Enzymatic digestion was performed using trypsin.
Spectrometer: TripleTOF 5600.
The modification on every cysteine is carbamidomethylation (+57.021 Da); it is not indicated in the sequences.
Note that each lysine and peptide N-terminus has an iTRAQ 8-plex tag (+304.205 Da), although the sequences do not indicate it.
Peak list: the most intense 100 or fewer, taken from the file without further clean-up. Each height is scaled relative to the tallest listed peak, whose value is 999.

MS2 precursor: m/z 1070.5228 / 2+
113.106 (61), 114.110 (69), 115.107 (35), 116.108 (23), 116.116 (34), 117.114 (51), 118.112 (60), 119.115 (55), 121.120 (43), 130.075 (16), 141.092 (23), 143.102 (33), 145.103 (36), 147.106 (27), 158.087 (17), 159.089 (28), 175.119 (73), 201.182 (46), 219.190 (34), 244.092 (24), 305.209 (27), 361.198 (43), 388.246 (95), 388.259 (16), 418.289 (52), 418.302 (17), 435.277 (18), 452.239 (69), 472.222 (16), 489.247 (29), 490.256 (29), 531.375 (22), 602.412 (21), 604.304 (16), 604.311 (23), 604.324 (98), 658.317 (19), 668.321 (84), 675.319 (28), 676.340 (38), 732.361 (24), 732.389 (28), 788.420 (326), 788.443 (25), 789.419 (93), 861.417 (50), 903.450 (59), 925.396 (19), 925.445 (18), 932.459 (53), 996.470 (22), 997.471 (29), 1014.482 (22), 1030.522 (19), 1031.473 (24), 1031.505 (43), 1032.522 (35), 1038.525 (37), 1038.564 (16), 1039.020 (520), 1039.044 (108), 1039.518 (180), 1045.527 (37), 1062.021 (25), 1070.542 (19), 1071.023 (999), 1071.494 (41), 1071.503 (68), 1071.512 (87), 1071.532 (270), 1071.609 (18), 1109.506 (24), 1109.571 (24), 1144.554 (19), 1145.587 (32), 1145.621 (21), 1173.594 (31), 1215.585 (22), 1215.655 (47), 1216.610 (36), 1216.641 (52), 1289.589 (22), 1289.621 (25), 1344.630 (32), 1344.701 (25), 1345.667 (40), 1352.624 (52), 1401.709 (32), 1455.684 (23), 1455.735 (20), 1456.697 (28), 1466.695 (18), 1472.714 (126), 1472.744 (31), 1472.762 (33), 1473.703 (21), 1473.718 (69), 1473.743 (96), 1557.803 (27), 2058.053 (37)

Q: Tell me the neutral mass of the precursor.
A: Computed: 2139.031 Da. Method: (m/z − 1.00728) × 2.

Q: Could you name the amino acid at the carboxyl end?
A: Residue: arginine (R).

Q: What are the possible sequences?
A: M[+15.9949]TDQEAIQDLWQWR (near certain, 99%)

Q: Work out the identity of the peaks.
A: 113.106 = reporter ion | 114.110 = reporter ion | 115.107 = reporter ion | 116.108 = reporter ion | 116.116 = reporter ion | 117.114 = reporter ion | 118.112 = reporter ion | 119.115 = reporter ion | 121.120 = reporter ion | 159.089 = imm(W) | 175.119 = y1 | 361.198 = y2 | 452.239 = b1 | 472.222 = y3-NH3 | 489.247 = y3 | 604.324 = b3-CH4SO | 658.317 = y4-NH3 | 668.321 = b3 | 788.420 = y5 | 789.419 = y5 13C | 903.450 = y6 | 932.459 = b6-CH4SO | 996.470 = b6 | 1014.482 = y7-NH3 | 1031.505 = y7 | 1038.525 = precursor-CH4SO++ | 1062.021 = precursor-NH3++ | 1352.624 = b9 | 1401.709 = b10-CH4SO | 1455.684 = y11-NH3 | 1456.697 = y11-NH3 13C | 1472.714 = y11